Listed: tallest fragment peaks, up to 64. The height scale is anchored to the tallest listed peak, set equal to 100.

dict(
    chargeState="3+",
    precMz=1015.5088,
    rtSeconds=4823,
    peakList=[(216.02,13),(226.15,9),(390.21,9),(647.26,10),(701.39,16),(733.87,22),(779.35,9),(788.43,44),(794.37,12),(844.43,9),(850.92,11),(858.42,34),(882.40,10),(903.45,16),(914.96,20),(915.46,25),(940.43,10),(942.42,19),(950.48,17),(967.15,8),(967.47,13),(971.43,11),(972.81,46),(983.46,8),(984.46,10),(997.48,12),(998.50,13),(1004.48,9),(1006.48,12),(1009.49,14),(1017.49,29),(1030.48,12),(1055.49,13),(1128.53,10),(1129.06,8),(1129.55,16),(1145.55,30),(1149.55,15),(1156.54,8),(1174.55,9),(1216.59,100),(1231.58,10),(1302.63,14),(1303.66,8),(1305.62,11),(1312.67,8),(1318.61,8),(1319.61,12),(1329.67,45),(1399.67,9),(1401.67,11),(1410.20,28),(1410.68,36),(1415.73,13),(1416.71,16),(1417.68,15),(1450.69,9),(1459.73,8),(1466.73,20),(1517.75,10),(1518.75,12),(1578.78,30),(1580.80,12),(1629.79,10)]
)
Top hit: KPPLFNMNAMSALYHIAQNDSPTLQSR - 99%
PTMs: none | Chemical formula: C133H210N38O40S2 | Monoisotopic mass: 3043.5008 Da | Precursor mass error: +1.2 ppm | Intensity explained: 55% | Bonds covered: 15 of 26 | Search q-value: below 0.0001 | Protein: Serine/threonine-protein kinase TAO3 (Taok3, Q8BYC6) | Taxon: Mus musculus | Precursor neutral mass: 3043.505 Da | Stretches of unproven order: P3-N6, M7-S11, P22-L24, Q25-R27
Ions assigned: 1216.59 (y11) | 972.81 (y26^3) | 1329.67 (y12) | 788.43 (y7) | 858.42 (b15^2) | 1578.78 (b14) | 1145.55 (y10) | 1017.49 (y9) | 915.46 (b16^2 isotope) | 733.87 (y13^2) | 1466.73 (y13) | 914.96 (b16^2) | 950.48 (b17^2) | 701.39 (y6) | 903.45 (y8) | 1009.49 (precursor-H2O^3) | 1302.63 (b12) | 1401.67 (y25-NH3^2) | 1231.58 (b11) | 1128.53 (y10-NH3) | 1629.79 (y14) | 1174.55 (y21^2) | 226.15 (b2) | 390.21 (y3)

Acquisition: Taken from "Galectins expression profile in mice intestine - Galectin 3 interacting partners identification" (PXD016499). The sample was obtained from Mus musculus. The sample: strain: C57BL/6; material: jejunum enterocytes. Proteins were proteolysed with trypsin. Fragmentation method: HCD.